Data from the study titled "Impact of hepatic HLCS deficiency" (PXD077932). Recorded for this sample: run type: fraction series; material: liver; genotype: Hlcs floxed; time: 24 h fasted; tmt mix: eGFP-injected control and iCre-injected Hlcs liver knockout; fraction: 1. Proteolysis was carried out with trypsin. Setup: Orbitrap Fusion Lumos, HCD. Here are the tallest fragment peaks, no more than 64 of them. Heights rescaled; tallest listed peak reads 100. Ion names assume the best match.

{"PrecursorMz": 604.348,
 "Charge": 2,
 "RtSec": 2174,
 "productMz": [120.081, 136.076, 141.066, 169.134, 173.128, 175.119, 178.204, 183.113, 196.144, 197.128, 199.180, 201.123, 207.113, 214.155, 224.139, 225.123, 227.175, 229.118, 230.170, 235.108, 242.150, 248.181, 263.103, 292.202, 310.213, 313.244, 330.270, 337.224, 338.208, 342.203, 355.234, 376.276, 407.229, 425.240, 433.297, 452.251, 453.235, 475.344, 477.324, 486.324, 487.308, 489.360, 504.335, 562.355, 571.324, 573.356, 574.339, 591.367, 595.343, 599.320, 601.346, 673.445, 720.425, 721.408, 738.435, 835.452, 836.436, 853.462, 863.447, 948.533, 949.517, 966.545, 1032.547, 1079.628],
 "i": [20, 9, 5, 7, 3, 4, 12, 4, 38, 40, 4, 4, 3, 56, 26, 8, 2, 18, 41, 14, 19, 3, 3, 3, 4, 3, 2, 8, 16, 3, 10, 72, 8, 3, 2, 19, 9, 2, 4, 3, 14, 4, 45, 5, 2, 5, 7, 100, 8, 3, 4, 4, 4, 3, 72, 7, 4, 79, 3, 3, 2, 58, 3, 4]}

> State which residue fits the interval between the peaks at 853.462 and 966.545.
The distance between the peaks is 113.083, which fits the residue mass of leucine or isoleucine (L/I), 113.084.

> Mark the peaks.
376.276	y1 +K[TMT6plex]
504.335	y2 +Q
591.367	y3 +S
738.435	y4 +F
853.462	y5 +D
966.545	y6 +L
1079.628	y7 +L
242.150	b2 +QL
355.234	b3 +L
486.324	y2-H2O
487.308	y2-NH3
573.356	y3-H2O
574.339	y3-NH3
720.425	y4-H2O
721.408	y4-NH3
835.452	y5-H2O
836.436	y5-NH3
948.533	y6-H2O
949.517	y6-NH3
224.139	b2-H2O
225.123	b2-NH3
337.224	b3-H2O
338.208	b3-NH3
452.251	b4-H2O
453.235	b4-NH3
599.320	b5-H2O
214.155	a2
595.343	precursor-H2O^2
199.180	internal LL-CO
201.123	internal LD-CO
207.113	internal FS-CO
227.175	internal LL
229.118	internal LD
235.108	internal FS
263.103	internal DF
342.203	internal LLD
120.081	imm(F)
230.170	intact tag

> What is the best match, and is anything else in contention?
{"QLLDFSQK[TMT6plex]": "99%"}

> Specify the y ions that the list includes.
y1, y2, y3, y4, y5, y6 and y7.

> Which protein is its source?
Exportin-1 (Xpo1, Q6P5F9), residues 15 to 22.

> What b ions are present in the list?
b2 and b3.

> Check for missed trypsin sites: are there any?
No missed cleavages.